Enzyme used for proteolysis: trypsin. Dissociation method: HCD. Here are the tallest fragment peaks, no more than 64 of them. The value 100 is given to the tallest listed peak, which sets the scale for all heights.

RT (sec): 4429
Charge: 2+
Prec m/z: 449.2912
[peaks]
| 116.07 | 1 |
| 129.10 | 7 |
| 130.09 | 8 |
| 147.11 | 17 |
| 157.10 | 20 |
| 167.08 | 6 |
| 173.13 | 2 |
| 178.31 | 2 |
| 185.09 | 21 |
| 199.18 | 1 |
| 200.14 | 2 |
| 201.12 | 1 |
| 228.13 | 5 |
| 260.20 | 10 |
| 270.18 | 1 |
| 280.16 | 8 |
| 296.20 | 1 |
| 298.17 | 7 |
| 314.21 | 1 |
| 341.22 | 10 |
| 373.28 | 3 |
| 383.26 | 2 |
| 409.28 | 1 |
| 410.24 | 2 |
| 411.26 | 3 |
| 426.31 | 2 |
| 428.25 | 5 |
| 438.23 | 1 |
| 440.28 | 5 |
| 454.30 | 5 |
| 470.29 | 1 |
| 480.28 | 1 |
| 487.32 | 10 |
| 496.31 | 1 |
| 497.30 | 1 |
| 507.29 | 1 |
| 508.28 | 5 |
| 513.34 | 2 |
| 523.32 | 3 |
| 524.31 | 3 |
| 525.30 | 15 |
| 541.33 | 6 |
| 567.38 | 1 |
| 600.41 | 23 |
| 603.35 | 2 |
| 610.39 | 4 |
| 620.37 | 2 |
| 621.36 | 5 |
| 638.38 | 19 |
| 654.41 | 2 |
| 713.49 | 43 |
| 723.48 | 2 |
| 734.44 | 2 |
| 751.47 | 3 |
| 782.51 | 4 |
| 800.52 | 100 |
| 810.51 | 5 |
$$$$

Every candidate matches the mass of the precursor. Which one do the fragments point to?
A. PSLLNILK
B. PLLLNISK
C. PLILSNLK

The answer is A, PSLLNILK. In terms of matched b and y ions, the counts are 13 for A, 3 for B and 5 for C.

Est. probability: 99%
Annotated peaks:
* 147.11 = y1
* 260.20 = y2
* 373.28 = y3
* 487.32 = y4
* 600.41 = y5
* 713.49 = y6
* 800.52 = y7
* 185.09 = b2
* 298.17 = b3
* 411.26 = b4
* 525.30 = b5
* 638.38 = b6
* 751.47 = b7
* 129.10 = y1-H2O
* 130.09 = y1-NH3
* 470.29 = y4-NH3
* 782.51 = y7-H2O
* 167.08 = b2-H2O
* 280.16 = b3-H2O
* 507.29 = b5-H2O
* 508.28 = b5-NH3
* 620.37 = b6-H2O
* 621.36 = b6-NH3
* 734.44 = b7-NH3
* 157.10 = a2
* 270.18 = a3
* 383.26 = a4
* 497.30 = a5
* 610.39 = a6
* 723.48 = a7
* 440.28 = precursor-H2O++
* 173.13 = internal SL-CO
* 200.14 = internal LN-CO
* 201.12 = internal SL
* 228.13 = internal LN
* 296.20 = internal SLL-H2O
* 314.21 = internal SLL
* 341.22 = internal LLN
* 428.25 = internal SLLN
* 454.30 = internal LLNI